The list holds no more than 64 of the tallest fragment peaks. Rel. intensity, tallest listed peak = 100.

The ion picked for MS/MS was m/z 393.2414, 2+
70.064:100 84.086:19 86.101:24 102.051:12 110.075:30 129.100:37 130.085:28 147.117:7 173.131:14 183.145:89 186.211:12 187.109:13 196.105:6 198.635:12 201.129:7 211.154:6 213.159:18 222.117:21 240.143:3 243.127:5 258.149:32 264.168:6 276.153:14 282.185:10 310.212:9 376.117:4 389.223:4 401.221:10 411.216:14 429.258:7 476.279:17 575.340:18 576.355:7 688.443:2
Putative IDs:
1. PIVSIEK 99%
Mods: none
Formula: C36H64N8O11
Calculated monoisotopic mass: 784.4695 Da
Error: -1.5 ppm
Intensity explained: 67%
Backbone bonds with an ion: 5 of 6
Protein's organism: Apis mellifera
Precursor neutral mass: 784.468 Da
Identified fragments:
y1	147.117
y2	276.153
y4	476.279
y5	575.340
y6	688.443
b2	211.154
b3	310.212
y1-H2O	129.100
y1-NH3	130.085
y2-H2O	258.149
a2	183.145
int(SI-CO)	173.131
int(VS)	187.109
int(SI)	201.129
int(IV)	213.159
Imm-P	70.064

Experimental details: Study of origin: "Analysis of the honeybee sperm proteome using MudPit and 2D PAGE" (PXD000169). The sample was prepared from Apis mellifera. Protein digestion was performed with trypsin.